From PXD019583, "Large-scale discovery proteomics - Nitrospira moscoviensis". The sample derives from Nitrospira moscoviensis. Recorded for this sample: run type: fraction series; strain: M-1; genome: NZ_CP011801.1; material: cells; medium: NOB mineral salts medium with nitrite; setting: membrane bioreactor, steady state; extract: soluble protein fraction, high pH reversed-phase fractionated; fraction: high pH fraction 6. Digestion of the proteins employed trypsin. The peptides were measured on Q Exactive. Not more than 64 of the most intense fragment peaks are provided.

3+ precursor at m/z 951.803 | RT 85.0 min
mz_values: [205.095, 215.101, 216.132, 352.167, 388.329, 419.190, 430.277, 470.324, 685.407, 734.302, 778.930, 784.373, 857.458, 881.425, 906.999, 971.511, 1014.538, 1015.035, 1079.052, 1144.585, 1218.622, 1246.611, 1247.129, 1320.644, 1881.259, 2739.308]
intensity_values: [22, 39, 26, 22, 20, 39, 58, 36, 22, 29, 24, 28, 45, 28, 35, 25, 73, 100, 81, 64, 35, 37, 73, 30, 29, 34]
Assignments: 205.095 is int FG | 215.101 is b(2) | 352.167 is int FGF | 419.190 is b(4) | 430.277 is y(4) | 857.458 is y(16)++ | 906.999 is y(17)++ | 1014.538 is y(19)++ | 1015.035 is y(19)++ 13C | 1079.052 is y(20)++ | 1144.585 is y(21)++ | 1246.611 is y(23)++
Shortlist:
#1 DVFGFMESQVSAERPHAHVIADIAAR (90%)
Modifications: none
Chemical formula: C125H193N37O38S
Theoretical neutral mass: 2852.4028 Da
Explained intensity: 58%
Bonds covered: 9 of 25
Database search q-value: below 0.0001
From protein: ornithine cyclodeaminase (NITMOv2_0476, A0A0K2G8K6)
Protein positions: 168-193
Organism: Nitrospira moscoviensis
Neutral mass: 2852.387 Da